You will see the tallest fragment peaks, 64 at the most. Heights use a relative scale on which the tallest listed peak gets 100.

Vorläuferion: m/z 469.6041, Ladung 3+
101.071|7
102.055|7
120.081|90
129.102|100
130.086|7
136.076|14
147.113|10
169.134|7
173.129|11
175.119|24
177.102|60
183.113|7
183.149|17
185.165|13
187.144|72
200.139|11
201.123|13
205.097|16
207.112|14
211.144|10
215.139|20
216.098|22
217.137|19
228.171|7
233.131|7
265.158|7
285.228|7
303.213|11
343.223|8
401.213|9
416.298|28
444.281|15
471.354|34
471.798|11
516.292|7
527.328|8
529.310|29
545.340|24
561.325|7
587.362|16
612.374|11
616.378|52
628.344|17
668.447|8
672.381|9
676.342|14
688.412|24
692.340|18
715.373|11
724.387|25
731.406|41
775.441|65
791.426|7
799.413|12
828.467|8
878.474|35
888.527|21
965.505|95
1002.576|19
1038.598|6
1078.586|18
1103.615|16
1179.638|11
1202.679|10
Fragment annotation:
965.505 y8
120.081 imm(F)
616.378 y5
731.406 y6
878.474 y7
416.298 y3
175.119 y1
545.340 y4
1078.586 y9
200.139 y3-NH3^2
303.213 y2
1179.638 y10
211.144 b2-NH3
527.328 y4-H2O
102.055 imm(E)
791.426 b7
228.171 b2
Peptide: KVTLSFDAELKR (high, 99%)
Precursor mass error: -1.7 ppm; Matched intensity: 35%; Bond coverage: 10 of 11; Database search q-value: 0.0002; Stretches of unproven order: K1-V2

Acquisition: The sample material stems from Candida albicans. The study develops mass spectrometry and bioinformatics pipelines to detect low-level amino acid misincorporation across the Candida albicans proteome. It compares a wild-type strain with an engineered strain that misincorporates leucine at high levels at CUG codons. Each lysate was split into 8 gel fractions, and the fractions were reinjected using exclusion lists. Glass-bead lysis, then 12% SDS-PAGE with 8 gel fractions per lane and in-gel tryptic digestion. C18 nanoLC with a 92 min gradient on a Q Exactive, DDA top-10 HCD. Reinjections used exclusion lists of the most abundant peptides. Sample details: strain: T0; genotype: wild type; material: cells; medium: YPD; time: exponential phase (OD 1.0-1.5). Proteolysis was carried out with trypsin. For these measurements the instrument was Q Exactive.